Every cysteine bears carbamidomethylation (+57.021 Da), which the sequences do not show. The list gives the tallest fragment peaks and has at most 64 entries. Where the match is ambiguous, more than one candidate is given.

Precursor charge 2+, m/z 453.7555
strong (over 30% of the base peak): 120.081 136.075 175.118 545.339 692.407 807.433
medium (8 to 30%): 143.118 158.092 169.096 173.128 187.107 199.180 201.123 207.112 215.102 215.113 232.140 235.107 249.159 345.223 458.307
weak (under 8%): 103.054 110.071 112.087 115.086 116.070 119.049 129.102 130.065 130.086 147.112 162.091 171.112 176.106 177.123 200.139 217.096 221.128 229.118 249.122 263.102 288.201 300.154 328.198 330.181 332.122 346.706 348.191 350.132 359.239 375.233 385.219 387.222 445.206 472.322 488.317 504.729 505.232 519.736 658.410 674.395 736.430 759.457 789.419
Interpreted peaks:
175.118	y1+ +R
232.140	y2+ +G
345.223	y3+ +L
458.307	y4+ +L
545.339	y5+ +S
692.407	y6+ +F
346.706	y6++
807.433	y7+ +D
215.102	b2+ +VD
158.092	y1-NH3+
215.113	y2-NH3+
328.198	y3-NH3+
674.395	y6-H2O+
789.419	y7-H2O+
187.107	a2+
143.118	internal LG-CO
171.112	internal LG
173.128	internal SL-CO
201.123	internal SL
207.112	internal FS-CO
217.096	internal FS-H2O
235.107	internal FS
263.102	internal DF
330.181	internal FSL-H2O
332.122	internal DFS-H2O
348.191	internal FSL
350.132	internal DFS
112.087	immonium R-NH3
120.081	immonium F
Putative IDs:
* VDFSLLGR - 99%
Mods: none
Chemical formula: C41H67N11O12
Precursor mass error: -0.7 ppm
Share of listed intensity explained: 69%
Bonds covered: 7 of 7
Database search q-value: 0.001
Precursor neutral mass: 905.496 Da
Stretches of unproven order: none

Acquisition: Origin (species): Brugia malayi. Conditions of this sample: material: microfilariae; time: microfilariae; treatment: PNGase F deglycosylation in 18O water; extract: total tryptic peptides (no enrichment). Proteins were subjected to digestion with trypsin. MS/MS on Q Exactive, fragmentation by HCD.